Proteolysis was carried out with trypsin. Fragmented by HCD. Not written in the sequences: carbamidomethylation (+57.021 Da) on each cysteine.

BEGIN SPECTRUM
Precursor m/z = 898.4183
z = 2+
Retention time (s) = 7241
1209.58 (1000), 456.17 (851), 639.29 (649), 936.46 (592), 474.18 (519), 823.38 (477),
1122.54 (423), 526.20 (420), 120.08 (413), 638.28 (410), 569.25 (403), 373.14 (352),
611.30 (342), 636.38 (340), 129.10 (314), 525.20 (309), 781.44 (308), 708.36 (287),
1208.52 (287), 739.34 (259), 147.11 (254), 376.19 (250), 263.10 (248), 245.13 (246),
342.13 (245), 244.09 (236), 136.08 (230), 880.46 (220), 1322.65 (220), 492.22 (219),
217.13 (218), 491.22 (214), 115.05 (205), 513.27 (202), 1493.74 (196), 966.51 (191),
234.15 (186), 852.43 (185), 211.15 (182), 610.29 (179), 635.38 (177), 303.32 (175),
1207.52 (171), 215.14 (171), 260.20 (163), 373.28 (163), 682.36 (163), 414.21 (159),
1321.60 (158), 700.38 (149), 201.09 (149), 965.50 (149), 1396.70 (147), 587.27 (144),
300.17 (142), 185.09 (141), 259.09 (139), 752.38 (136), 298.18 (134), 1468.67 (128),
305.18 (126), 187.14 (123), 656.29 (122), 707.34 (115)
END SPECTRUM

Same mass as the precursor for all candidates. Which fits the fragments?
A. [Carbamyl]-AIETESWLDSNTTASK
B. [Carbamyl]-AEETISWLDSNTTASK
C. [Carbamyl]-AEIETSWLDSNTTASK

B fits best.

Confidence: 90%
Assignments: b_1 at 115.05, y_1-H2O at 129.10, y_1 at 147.11, y_2 at 234.15, b_2 at 244.09, y_3 at 305.18, b_3 at 373.14, b_4-H2O at 456.17, b_4 at 474.18, b_5-H2O at 569.25, b_5 at 587.27, b_6-H2O at 656.29, y_7 at 708.36, y_8 at 823.38, y_9 at 936.46, y_10 at 1122.54, y_11 at 1209.58, y_12 at 1322.65